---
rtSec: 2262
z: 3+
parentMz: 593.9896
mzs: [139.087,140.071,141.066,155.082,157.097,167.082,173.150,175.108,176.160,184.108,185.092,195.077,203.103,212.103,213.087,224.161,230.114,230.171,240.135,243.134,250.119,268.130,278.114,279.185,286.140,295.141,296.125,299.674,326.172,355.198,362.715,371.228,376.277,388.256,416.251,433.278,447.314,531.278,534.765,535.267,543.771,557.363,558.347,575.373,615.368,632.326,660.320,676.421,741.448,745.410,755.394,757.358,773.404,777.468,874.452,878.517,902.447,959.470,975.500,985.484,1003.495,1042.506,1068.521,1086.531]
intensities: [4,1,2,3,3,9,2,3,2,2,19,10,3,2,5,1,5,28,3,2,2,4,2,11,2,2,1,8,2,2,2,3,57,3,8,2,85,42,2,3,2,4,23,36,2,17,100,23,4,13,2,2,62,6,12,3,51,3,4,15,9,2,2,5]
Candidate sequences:
1) [TMT6plex]-WDELETTTQAK[TMT6plex], probability 99%
Mods: a TMT 6/10/11-plex tag on the N-terminus and a TMT 6/10/11-plex tag on K11; Elemental formula: C73[13C]8H128N16[15N]2O26; Monoisotopic mass: 1778.9456 Da; Mass error: +0.8 ppm; Bonds covered: 10 of 10; Order not fixed by the main ion series: none
Ions assigned:
ion	m/z
b3	660.320
y2	447.314
b4	773.404
y1	376.277
b5	902.447
b2	531.278
y3	575.373
intact tag	230.171
y3-NH3	558.347
y4	676.421
int. TT-H2O	185.092
a3	632.326
b6-H2O	985.484
a4	745.410
a5	874.452
b6	1003.495
b1	416.251
y5	777.468
int. TQ	230.114
b7-H2O	1086.531
y3-H2O	557.363
a6	975.500
a1	388.256
int. TT-CO	175.108
y6	878.517
int. TT	203.103
b4-H2O	755.394
int. EL	243.134
int. TQ-H2O	212.103
y2++	224.161

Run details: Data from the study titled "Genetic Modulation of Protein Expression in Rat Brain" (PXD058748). The specimen is from Rattus norvegicus. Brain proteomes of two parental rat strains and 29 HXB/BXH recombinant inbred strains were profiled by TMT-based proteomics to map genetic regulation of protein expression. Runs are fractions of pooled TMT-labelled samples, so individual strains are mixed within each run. Protease: trypsin. Run on Orbitrap Fusion, fragmented with HCD.